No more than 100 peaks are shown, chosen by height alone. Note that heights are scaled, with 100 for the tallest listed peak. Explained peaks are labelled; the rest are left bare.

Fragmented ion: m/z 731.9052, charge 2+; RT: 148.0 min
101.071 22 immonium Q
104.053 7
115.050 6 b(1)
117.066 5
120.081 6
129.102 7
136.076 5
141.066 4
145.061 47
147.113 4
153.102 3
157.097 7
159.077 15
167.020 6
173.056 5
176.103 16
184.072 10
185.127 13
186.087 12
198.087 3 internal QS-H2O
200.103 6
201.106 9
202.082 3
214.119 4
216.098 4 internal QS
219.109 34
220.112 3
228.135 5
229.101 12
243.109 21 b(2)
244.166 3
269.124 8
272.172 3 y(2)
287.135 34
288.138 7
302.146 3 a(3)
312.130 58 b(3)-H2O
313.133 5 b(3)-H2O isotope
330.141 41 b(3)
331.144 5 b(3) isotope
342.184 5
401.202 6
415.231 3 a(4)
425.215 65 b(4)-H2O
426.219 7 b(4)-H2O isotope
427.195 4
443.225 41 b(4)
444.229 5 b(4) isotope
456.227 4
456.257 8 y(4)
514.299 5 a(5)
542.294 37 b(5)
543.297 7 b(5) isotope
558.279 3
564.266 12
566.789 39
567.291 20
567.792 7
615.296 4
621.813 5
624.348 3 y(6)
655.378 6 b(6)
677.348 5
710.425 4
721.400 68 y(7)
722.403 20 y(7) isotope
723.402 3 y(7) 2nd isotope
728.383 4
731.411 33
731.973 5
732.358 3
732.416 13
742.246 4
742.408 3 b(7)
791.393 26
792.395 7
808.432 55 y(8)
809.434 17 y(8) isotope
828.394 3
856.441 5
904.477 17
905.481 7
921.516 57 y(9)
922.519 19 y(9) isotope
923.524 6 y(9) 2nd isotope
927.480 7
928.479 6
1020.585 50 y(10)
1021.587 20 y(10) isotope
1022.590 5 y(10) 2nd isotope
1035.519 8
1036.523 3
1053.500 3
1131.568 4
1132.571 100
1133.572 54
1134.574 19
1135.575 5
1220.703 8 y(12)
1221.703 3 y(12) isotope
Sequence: (carb)-AQSLVISPPAPSPR
Assignment confidence: almost certain, 99%
Modified residues: carbamylation on the N-terminus | Error: +1.3 ppm | Bond coverage: 10 of 13 | Species: Homo sapiens | Measured neutral mass: 1461.796 Da | Residues whose order the peaks leave open: P9-A10, P11-S12, P13-R14

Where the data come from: The sample analysed here came from Homo sapiens. Conditions of this sample: material: cells; strain: 143B.TK- and its rho0 derivative (mixed); method: SILAC labelling, Q Exactive; silac mix: rho0 cells versus parental 143B.TK- cells. Digestion enzyme: trypsin. Fragmentation method: HCD.